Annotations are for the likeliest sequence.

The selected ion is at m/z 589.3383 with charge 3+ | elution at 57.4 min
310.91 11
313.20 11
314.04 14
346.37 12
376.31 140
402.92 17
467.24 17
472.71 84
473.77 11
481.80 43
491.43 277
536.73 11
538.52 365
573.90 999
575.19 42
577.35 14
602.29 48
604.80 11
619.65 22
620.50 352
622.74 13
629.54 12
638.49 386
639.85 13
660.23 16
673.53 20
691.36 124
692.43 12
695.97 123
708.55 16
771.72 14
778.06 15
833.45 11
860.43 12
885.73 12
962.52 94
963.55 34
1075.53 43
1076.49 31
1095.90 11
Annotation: y(1) (376.31) | y(2) (491.43) | y(3) (620.50) | y(4) (691.36) | b(6) (962.52) | b(6)++ (481.80) | b(7) (1075.53) | b(7)++ (538.52) | b(8)++ (573.90) | b(9)++ (638.49) | b(10)++ (695.97) | y(3)-H2O (602.29) | y(4)-H2O (673.53) | b(6)-H2O++ (472.71) | y(4) M+1 (692.43) | b(6) M+1 (963.55) | b(7) M+1 (1076.49)
Candidate sequences:
1) (tmt)-LELFTELAEDK(tmt) (prob. 0.99)
Elemental formula: C75[13C]8H134N14[15N]2O25; Mass error: +0.9 ppm; Bond coverage: 5 of 10; Precursor neutral mass: 1764.993 Da; Peptide ends: one end was not made by the enzyme

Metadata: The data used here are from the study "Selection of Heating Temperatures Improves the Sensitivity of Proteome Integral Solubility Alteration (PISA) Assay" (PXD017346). Species: Homo sapiens. Sample details: material: cell line lysate. Digested with trypsin. Spectra from Orbitrap Fusion, fragmentation method CID. Fragment masses are of low resolution, good to about 0.5 m/z.